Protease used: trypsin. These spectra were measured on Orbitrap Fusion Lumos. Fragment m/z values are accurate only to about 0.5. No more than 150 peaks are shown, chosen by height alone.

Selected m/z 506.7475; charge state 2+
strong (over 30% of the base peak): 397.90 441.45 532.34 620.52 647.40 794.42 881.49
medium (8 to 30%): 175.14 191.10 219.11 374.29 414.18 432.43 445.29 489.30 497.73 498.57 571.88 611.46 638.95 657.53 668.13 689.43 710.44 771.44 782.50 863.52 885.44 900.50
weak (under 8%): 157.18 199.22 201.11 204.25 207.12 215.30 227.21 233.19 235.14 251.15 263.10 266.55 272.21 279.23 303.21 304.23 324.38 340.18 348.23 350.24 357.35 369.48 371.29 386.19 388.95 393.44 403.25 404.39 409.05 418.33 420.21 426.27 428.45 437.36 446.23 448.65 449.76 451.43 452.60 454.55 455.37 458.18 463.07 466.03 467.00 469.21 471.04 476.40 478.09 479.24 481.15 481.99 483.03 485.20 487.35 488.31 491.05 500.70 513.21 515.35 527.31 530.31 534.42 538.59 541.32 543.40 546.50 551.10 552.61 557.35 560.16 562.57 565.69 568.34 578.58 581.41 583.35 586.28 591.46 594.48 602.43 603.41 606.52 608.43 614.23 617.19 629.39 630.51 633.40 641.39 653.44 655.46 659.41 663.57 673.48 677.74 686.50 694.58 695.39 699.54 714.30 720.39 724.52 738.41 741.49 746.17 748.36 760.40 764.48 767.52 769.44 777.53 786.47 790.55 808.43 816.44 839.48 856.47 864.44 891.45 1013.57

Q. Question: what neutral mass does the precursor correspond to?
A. 1011.480 Da, i.e. (m/z − 1.00728) × 2.

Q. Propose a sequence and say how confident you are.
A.
1. MSFDSAAKR	high, 99%

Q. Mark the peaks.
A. 175.14: y1, 191.10: a2, 201.11: b2-H2O, 219.11: b2, 303.21: y2, 374.29: y3, 397.90: y7(2+), 432.43: y8-H2O(2+), 441.45: y8(2+), 445.29: y4, 446.23: y4 iso1, 481.15: b4, 481.99: b4 iso1, 497.73: precursor-H2O(2+), 532.34: y5, 629.39: y6-H2O, 647.40: y6, 710.44: b7, 794.42: y7, 863.52: y8-H2O, 881.49: y8

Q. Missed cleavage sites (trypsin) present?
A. Yes; the enzyme missed 1, after K8.

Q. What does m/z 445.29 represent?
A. It is y4 at m/z 445.29: the last 4 residues (AAKR), charge 1+.